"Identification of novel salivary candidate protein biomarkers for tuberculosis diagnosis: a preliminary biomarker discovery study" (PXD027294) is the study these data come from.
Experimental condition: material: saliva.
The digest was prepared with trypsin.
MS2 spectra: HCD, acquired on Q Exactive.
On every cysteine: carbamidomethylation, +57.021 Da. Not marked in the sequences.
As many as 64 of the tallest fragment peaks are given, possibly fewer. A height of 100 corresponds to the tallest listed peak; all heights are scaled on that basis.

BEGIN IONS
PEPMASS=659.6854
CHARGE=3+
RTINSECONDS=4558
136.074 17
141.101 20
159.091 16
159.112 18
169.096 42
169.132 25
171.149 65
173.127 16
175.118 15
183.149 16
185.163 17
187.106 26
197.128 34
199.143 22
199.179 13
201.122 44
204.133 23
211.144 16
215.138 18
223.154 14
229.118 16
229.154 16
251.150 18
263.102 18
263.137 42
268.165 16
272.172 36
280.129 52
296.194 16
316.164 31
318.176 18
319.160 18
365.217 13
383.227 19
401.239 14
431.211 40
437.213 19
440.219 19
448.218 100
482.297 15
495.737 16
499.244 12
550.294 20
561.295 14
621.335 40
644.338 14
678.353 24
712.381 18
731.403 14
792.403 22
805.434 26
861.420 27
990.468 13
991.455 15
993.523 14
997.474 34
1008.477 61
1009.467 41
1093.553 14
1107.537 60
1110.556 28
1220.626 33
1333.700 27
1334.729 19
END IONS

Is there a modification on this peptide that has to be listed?
No.

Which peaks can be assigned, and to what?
{"141.101": "internal PA-CO", "169.096": "internal PA", "169.132": "internal PV-CO", "183.149": "internal LP-CO", "197.128": "internal PV", "201.122": "internal DL-CO", "211.144": "internal LP", "223.154": "a2", "229.118": "internal DL", "251.150": "b2", "263.102": "y2-NH3", "268.165": "internal VPA", "280.129": "y2", "316.164": "internal PAF", "365.217": "internal PVPA", "431.211": "b9-H2O^2+", "437.213": "b4", "440.219": "b9^2+", "448.218": "y4", "495.737": "b10-H2O^2+", "550.294": "b5", "621.335": "b6", "644.338": "y6", "678.353": "b7", "792.403": "b8", "805.434": "b16-NH3^2+", "861.420": "b9-H2O", "990.468": "b10-H2O", "991.455": "b10-NH3", "1008.477": "b10", "1107.537": "b11", "1220.626": "b12", "1333.700": "b13"}

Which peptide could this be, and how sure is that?
HIADLAGNSEVILPVPAFN, probability 0.99

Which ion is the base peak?
m/z 448.218 represents y4, namely the last 4 residues (PAFN), charge 1+.